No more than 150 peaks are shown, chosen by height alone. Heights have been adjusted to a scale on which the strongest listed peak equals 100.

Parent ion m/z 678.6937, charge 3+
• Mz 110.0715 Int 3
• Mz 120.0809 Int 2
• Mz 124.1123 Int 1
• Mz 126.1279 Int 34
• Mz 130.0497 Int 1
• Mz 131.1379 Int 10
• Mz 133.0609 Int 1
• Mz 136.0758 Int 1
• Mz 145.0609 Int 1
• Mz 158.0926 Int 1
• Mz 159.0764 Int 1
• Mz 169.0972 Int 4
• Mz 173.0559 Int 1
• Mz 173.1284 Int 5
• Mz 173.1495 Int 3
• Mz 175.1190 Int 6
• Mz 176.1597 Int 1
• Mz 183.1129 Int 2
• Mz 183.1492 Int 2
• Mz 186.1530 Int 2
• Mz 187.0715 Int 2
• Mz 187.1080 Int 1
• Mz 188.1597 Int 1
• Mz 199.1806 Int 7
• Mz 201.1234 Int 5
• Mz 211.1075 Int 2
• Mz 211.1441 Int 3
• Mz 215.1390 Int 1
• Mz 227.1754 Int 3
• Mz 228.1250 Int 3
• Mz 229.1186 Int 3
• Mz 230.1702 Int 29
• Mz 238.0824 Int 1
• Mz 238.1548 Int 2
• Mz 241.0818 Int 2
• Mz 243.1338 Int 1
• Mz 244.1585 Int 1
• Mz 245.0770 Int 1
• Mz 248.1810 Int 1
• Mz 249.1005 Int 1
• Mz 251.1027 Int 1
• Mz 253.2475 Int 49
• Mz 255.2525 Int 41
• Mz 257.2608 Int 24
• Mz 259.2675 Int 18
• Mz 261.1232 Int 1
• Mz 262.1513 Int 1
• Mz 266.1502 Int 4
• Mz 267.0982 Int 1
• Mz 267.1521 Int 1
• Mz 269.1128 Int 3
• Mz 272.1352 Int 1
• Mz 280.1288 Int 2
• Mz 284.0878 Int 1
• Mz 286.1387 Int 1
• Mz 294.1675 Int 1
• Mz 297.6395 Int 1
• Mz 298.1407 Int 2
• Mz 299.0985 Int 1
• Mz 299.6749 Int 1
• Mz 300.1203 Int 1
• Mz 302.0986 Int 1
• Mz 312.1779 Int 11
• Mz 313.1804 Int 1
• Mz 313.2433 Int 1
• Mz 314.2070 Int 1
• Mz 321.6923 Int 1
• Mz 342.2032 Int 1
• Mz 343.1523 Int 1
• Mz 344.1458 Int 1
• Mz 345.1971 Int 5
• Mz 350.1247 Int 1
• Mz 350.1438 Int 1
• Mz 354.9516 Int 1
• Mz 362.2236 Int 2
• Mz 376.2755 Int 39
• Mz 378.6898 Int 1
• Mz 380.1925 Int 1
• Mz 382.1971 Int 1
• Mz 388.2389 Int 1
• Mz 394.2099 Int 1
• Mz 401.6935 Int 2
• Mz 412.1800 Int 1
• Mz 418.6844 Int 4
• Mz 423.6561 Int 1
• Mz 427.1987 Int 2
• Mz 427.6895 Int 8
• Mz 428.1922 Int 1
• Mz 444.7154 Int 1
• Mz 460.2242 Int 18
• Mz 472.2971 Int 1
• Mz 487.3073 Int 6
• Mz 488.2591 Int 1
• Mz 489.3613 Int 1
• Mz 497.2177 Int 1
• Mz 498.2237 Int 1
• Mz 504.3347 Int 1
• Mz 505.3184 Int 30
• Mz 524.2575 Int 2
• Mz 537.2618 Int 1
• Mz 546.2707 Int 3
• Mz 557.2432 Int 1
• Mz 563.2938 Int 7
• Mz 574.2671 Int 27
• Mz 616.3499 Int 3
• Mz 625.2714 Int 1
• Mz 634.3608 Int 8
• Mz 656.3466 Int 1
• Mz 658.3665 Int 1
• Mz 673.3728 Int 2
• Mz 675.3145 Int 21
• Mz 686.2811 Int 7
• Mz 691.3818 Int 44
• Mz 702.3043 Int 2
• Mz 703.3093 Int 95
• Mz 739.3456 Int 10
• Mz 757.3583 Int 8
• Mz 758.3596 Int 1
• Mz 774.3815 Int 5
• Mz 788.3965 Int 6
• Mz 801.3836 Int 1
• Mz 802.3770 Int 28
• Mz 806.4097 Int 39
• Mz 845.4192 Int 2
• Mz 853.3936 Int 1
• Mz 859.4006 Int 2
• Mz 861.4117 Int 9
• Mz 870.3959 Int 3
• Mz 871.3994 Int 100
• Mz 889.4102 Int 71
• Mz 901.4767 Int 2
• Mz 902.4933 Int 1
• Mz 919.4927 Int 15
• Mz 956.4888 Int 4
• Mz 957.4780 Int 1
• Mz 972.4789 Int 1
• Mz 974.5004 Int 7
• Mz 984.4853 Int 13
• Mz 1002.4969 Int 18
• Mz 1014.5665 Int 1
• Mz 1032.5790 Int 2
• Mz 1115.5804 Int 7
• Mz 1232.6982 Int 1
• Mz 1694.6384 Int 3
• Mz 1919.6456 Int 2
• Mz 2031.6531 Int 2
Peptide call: (+229.16)-DDNEVSILIDGEEK(+229.16)
Posterior probability: 99%
Lower-ranked matches: none
Calculated mass: 2033.0570 Da; Mass error: +1.1 ppm; Share of listed intensity explained: 72%; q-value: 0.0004; Order not shown by the fragments: none
Fragment ions: 126.1279 = tag reporter, 131.1379 = tag reporter, 145.0609 = internal-DG-CO, 159.0764 = internal-GE-CO, 169.0972 = internal-VS-H2O, 173.0559 = internal-DG, 173.1284 = internal-SI-CO, 183.1129 = internal-SI-H2O, 187.0715 = internal-GE, 187.1080 = internal-VS, 199.1806 = internal-IL-CO, 201.1234 = internal-SI, 211.1075 = internal-EV-H2O, 227.1754 = internal-IL, 229.1186 = internal-EV, 230.1702 = whole tag, 244.1585 = y2-H2O++, 284.0878 = internal-DGE-H2O, 286.1387 = internal-IDG, 302.0986 = internal-DGE, 314.2070 = internal-SIL, 342.2032 = internal-LID, 345.1971 = b1, 376.2755 = y1, 460.2242 = b2, 487.3073 = y2-H2O, 505.3184 = y2, 546.2707 = a3, 557.2432 = b3-NH3, 574.2671 = b3, 616.3499 = y3-H2O, 634.3608 = y3, 673.3728 = y4-H2O, 675.3145 = a4, 686.2811 = b4-NH3, 691.3818 = y4, 703.3093 = b4, 774.3815 = a5, 788.3965 = y5-H2O, 802.3770 = b5, 806.4097 = y5, 861.4117 = a6, 871.3994 = b6-H2O, 889.4102 = b6, 901.4767 = y6-H2O, 919.4927 = y6, 974.5004 = a7, 984.4853 = b7-H2O, 1002.4969 = b7, 1014.5665 = y7-H2O, 1032.5790 = y7, 1115.5804 = b8, 1232.6982 = y9

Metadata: Origin (species): Lathyrus oleraceus subsp. oleraceus. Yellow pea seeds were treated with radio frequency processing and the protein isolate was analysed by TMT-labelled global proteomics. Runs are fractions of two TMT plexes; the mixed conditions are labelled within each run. Sample details: material: seed protein isolate. The digest was prepared with trypsin. Data acquired on Q Exactive.